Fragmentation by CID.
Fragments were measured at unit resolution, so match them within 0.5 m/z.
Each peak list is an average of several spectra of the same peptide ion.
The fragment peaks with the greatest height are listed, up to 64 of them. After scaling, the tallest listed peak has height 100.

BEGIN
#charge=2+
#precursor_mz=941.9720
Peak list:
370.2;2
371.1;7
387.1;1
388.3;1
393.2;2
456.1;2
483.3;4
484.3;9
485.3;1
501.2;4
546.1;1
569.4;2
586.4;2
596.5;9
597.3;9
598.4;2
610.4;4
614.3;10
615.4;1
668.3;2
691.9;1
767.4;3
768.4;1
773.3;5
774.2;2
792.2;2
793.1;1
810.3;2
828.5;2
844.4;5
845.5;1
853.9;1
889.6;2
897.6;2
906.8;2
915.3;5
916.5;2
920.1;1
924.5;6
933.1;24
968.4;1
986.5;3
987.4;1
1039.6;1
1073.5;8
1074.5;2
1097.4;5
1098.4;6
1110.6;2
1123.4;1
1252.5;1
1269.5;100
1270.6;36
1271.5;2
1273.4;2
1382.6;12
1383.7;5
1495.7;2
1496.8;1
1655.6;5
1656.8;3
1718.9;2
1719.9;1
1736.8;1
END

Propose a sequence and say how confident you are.
- QVC[Carbamidomethyl]IIPVSAAAYNYADK - 99%

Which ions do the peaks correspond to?
y5	610.4
y6	773.3
y7	844.4
y8	915.3
y9	986.5
y10	1073.5
y12	1269.5
y13	1382.6
y14	1495.7
y15	1655.6
y15(2+)	828.5
b4	501.2
b5	614.3
b3-NH3	371.1
b4-H2O	483.3
b4-NH3	484.3
b5-H2O	596.5
b5-NH3	597.3
p-H2O(2+)	933.1
b4-NH3 M+1	485.3
b5-NH3 M+1	598.4
b5 M+1	615.4
y6 M+1	774.2
y7 M+1	845.5
y9 M+1	987.4
y10 M+1	1074.5
y12 M+1	1270.6
y13 M+1	1383.7
y14 M+1	1496.8

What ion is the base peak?
m/z: 1269.5 | Ion: y12 | Description: the last 12 residues (PVSAAAYNYADK), charge 1+

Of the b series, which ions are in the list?
b4 and b5.